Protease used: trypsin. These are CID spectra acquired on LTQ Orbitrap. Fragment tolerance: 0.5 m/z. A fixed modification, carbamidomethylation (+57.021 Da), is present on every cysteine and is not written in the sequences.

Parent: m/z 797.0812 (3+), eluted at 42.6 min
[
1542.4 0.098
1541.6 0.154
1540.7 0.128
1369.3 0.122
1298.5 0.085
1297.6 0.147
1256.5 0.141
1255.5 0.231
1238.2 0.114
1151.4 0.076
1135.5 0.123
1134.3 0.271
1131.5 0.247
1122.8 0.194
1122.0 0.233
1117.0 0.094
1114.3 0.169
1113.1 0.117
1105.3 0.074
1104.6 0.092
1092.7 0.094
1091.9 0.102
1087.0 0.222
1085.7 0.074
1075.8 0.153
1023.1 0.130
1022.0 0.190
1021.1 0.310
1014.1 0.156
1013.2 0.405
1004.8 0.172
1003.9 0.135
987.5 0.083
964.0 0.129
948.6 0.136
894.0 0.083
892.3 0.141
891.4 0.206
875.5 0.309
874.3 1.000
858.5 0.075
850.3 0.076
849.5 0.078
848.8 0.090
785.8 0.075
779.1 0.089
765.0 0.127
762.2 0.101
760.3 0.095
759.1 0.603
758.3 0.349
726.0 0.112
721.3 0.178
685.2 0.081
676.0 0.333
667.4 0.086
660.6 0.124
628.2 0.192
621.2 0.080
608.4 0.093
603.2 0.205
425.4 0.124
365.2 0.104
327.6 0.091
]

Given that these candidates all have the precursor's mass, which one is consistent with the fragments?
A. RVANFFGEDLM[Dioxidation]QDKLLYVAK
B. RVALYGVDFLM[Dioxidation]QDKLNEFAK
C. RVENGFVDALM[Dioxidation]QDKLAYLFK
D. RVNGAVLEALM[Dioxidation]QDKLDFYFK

Answer: B
Matched ions (b and y): 6 for A, 26 for B, 2 for C and 4 for D.

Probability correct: 90%
Matched peaks:
- 874.3: b8
- 1013.2: b17 2+
- 758.3: y12 2+
- 676.0: b17 3+ or y11-H2O 2+
- 875.5: b8 iso1
- 1122.0: b19 2+
- 1255.5: y10
- 891.4: b15 2+
- 603.2: b5
- 628.2: y10 2+
- 721.3: y6
- 1297.6: b11
- 1256.5: y10 iso1
- 948.6: b16 2+
- 1003.9: b17-H2O 2+
- 1540.7: b13
- 425.4: y7 2+
- 1113.1: b19-H2O 2+
- 365.2: y3
- 1117.0: y19 2+
- 1298.5: b11 iso1
- 894.0: y15 2+
- 685.2: y11 2+
- 849.5: y7